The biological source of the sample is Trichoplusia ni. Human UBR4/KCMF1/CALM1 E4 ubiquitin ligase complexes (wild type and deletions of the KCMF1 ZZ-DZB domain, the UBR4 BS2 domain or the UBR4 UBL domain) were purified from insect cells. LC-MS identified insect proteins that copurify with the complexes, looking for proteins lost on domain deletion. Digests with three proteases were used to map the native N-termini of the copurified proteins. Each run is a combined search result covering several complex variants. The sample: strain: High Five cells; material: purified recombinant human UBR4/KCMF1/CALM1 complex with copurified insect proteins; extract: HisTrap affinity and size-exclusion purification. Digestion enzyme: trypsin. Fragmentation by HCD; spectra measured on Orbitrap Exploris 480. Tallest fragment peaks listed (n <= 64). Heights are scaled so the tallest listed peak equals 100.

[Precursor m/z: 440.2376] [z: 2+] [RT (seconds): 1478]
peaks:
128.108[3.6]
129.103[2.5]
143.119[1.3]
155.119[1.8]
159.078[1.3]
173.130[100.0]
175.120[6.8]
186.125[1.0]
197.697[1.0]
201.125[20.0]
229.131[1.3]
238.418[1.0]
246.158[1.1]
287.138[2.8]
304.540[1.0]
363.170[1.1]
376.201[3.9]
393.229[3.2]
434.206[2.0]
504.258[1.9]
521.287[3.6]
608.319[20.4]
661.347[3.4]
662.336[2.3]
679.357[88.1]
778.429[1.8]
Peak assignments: 175.120: y1 +R, 246.158: y2 +A, 393.229: y3 +F, 521.287: y4 +Q, 608.319: y5 +S, 679.357: y6 +A, 778.429: y7 +V, 201.125: b2 +TV, 229.131: y2-NH3, 376.201: y3-NH3, 504.258: y4-NH3, 661.347: y6-H2O, 662.336: y6-NH3, 173.130: a2, 159.078: internal-AS, 287.138: internal-ASQ, 363.170: internal-SQF, 434.206: internal-ASQF
Likeliest peptide: TVASQFAR
Estimated confidence: near certain
Other contenders: none in contention
Modified residues: none | Chemical formula: C38H62N12O12 | Monoisotopic mass: 878.4610 Da | Precursor error: -0.4 ppm | Matched intensity: 95% | Backbone bonds with an ion: 7 of 7 | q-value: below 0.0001 | Source protein: Brain tumor protein-like (LOC113508404, A0A7E5X1Z5) | Position in protein: 336-343 | Taxon: Trichoplusia ni | Order not fixed by the main ion series: none